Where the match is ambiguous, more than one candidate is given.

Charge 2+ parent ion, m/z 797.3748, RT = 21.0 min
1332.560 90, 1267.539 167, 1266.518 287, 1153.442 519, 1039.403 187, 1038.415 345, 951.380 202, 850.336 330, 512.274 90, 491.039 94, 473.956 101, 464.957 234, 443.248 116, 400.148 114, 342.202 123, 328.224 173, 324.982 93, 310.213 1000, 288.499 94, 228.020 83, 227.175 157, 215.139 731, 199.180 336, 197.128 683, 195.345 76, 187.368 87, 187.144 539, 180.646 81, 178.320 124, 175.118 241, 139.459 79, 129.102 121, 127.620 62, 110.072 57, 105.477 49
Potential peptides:
* ITLLDSTGEEC(+57.02)AER (confidence 0.99)
Chemical formula: C64H108N18O27S; Monoisotopic mass: 1592.7352 Da; Mass error: -0.1 ppm; Share of listed intensity explained: 74%; Protein match: Lamin-B3 (lmnb3.L, P10999); Protein's organism: Xenopus laevis
Peak assignments: [(175.118, "y1"), (187.144, "a2"), (197.128, "b2-H2O"), (199.180, "internal LL-CO"), (215.139, "b2"), (227.175, "internal LL"), (310.213, "b3-H2O"), (328.224, "b3"), (342.202, "internal LLD"), (443.248, "internal TLLD"), (850.336, "y7"), (951.380, "y8"), (1038.415, "y9"), (1153.442, "y10"), (1266.518, "y11")]

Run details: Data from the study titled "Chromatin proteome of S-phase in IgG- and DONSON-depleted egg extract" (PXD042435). The biological material was derived from Xenopus laevis. Conditions of this sample: material: egg extract replicating chromatin; fraction: band 08. The proteins had been digested by trypsin. Data were collected on Orbitrap Fusion Lumos.